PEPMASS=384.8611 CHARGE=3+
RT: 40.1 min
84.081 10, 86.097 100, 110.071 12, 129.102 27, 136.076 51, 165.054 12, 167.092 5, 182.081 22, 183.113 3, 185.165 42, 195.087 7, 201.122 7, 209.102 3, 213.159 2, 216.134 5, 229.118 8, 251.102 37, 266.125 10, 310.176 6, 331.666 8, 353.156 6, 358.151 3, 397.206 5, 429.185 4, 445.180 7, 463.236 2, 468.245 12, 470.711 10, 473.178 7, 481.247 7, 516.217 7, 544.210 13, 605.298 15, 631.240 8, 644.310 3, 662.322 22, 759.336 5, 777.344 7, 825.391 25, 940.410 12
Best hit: VIDYGHASKY 99%
PTMs: none
Elemental formula: C53H77N13O16
Theoretical neutral mass: 1151.5611 Da
Bonds covered: 8 of 9
Protein match: Zinc finger protein 638 (ZNF638, Q14966)
Protein positions: 208-217
Measured neutral mass: 1151.561 Da
Stretches of unproven order: V1-I2
Peak assignments:
84.08,Imm-K-NH3
86.10,Imm-L/I
110.07,Imm-H
136.08,Imm-Y
167.09,internal GH-CO
182.08,y1
185.17,a2
195.09,internal GH
201.12,internal ID-CO
209.10,internal HA
213.16,b2
216.13,internal SK
229.12,internal ID
266.13,internal GHA
310.18,y2
331.67,y6++
353.16,internal GHAS
358.15,internal YGH
397.21,y3
429.19,internal YGHA
468.25,y4
470.71,y8++
473.18,internal DYGH
605.30,y5
644.31,y6-H2O
662.32,y6
825.39,y7
940.41,y8

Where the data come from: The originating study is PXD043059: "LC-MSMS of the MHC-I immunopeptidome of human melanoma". Source organism: Homo sapiens. Sample conditions: extract: MHC class I immunoprecipitated peptides. Enzyme: none (no digestion step). Recorded on orbitrap.